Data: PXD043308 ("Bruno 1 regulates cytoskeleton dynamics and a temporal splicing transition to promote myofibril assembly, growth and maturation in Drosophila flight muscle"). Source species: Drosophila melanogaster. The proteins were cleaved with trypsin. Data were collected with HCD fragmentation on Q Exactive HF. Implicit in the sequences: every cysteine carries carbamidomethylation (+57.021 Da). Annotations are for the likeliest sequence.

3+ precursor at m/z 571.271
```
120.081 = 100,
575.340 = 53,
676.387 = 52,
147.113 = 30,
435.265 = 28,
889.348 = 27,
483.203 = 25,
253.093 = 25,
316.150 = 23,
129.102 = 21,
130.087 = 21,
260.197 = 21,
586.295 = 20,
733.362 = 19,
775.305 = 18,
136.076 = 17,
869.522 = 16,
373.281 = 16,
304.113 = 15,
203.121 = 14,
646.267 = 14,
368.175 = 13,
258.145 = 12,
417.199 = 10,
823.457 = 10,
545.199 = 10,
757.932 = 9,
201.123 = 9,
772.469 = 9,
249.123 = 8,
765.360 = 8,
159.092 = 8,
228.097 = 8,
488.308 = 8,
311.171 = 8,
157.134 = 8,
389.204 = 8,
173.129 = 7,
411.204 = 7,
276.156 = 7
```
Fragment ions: 147.11 [y1]; 260.20 [y2]; 373.28 [y3]; 488.31 [y4]; 575.34 [y5]; 676.39 [y6]; 823.46 [y7]; 368.18 [b3]; 483.20 [b4]; 646.27 [b5]; 775.31 [b6]; 889.35 [b7]; 129.10 [y1-H2O]; 130.09 [y1-NH3]; 203.12 [a2]; 249.12 [int. FT]; 253.09 [int. HD]; 304.11 [int. TSD]; 316.15 [int. SDL]; 417.20 [int. TSDL]; 545.20 [int. HDYE]; 120.08 [imm. F]; 136.08 [imm. Y]
Assignment: MVHDYENFTSDLLK
Est. probability: 0.99
Competing matches: none close
Mods: none | Explained intensity: 74% | Cleavages seen: 11 of 13 | Protein: Spectrin beta chain (beta-Spec, Q00963) | Residues: 299-312